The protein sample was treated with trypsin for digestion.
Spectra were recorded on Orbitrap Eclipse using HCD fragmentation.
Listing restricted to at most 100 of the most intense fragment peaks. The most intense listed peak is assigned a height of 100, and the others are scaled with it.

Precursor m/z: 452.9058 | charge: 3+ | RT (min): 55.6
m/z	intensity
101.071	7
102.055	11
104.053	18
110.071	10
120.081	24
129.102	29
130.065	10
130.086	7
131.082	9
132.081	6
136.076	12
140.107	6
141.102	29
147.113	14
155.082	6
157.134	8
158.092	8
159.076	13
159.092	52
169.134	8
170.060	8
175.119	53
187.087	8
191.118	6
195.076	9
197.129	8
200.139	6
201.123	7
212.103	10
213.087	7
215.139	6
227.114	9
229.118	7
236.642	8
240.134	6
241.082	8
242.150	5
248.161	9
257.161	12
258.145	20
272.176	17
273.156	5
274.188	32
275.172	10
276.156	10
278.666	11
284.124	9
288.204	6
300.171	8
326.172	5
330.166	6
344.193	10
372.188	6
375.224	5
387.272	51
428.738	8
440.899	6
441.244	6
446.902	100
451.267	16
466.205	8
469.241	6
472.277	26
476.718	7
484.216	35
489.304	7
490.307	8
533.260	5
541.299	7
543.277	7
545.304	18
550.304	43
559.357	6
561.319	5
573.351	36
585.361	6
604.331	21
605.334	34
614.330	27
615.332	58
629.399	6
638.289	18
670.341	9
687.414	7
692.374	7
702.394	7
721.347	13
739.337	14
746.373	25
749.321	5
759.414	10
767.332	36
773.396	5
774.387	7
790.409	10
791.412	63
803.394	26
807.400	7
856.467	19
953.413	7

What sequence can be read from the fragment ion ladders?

The precursor is at m/z 452.9058, its charge is 3+, and its neutral mass is 1355.696 Da.

Reading from the C-terminal end, the y series starts at water plus a proton (19.018):
y1 175.119: +156.101 = R
y2 274.188: +99.069 = V
y3 387.272: +113.084 = L/I
y4 573.351: +186.079 = W
y5 702.394: +129.043 = E
y6 759.414: +57.020 = G
y7 856.467: +97.053 = P
Delta (MH+ - last y): 500.24 = an unread stretch

These singly charged ions give only part of the sequence: <500.24>PGEWLVR. Read L as L or I.

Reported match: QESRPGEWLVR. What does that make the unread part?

Gap 500.24 -> QESR (500.234)
Peptide mass: 1355.695 Da (calculated).

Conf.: 0.99
Peak identities: {"a(1)": 101.07, "imm. E": 102.06, "y(1)-NH3": 158.09, "imm. W": 159.09, "y(1)": 175.12, "b(2)-NH3": 241.08, "y(2)-NH3": 257.16, "y(2)": 274.19, "y(4)-NH3(2+)": 278.67, "int. PGE": 284.12, "y(3)": 387.27, "y(7)(2+)": 428.74, "p-H2O(3+)": 446.90, "b(8)-H2O(2+)": 476.72, "b(4)-NH3": 484.22, "b(9)-H2O(2+)": 533.26, "y(9)-H2O(2+)": 541.30, "y(9)(2+)": 550.30, "y(4)": 573.35, "b(6)-NH3": 638.29, "y(5)": 702.39, "y(6)": 759.41, "b(7)-NH3": 767.33, "y(7)": 856.47, "b(8)-NH3": 953.41}